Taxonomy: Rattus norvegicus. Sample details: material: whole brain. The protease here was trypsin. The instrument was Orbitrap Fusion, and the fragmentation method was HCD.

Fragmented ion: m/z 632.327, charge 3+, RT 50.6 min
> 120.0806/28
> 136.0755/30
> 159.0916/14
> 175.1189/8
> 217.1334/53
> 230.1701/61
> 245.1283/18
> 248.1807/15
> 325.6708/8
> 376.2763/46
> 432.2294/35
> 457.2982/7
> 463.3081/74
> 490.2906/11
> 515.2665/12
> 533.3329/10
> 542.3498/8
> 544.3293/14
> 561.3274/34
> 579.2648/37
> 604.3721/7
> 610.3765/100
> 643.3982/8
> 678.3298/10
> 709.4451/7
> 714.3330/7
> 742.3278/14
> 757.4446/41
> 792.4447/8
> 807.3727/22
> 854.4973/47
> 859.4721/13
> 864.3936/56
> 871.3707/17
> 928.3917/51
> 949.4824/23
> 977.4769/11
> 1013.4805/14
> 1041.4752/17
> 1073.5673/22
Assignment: [TMT6plex]-SDM[Oxidation]YEGLPFFSK[TMT6plex] 99%
Modified residues: a TMT 6/10/11-plex tag on the N-terminus, oxidation on M3 and a TMT 6/10/11-plex tag on K12 | Elemental formula: C82[13C]8H133N15[15N]2O25S | Calculated mass: 1893.9588 Da | Bond coverage: 10 of 11 | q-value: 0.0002 | Protein's organism: Rattus norvegicus
Labelled peaks: y3 (610.3765) | y2 (463.3081) | tag ion (230.1701) | b6-CH4SO (864.3936) | internal PF-CO (217.1334) | b6 (928.3917) | y5 (854.4973) | y1 (376.2763) | y4 (757.4446) | b3 (579.2648) | b2 (432.2294) | imm. Y (136.0755) | imm. F (120.0806) | b5-CH4SO (807.3727) | internal PF (245.1283) | b7 (1041.4752) | b5 (871.3707) | b4 (742.3278) | a7 (1013.4805) | b3-CH4SO (515.2665) | b7-CH4SO (977.4769) | b4-CH4SO (678.3298) | a4 (714.3330)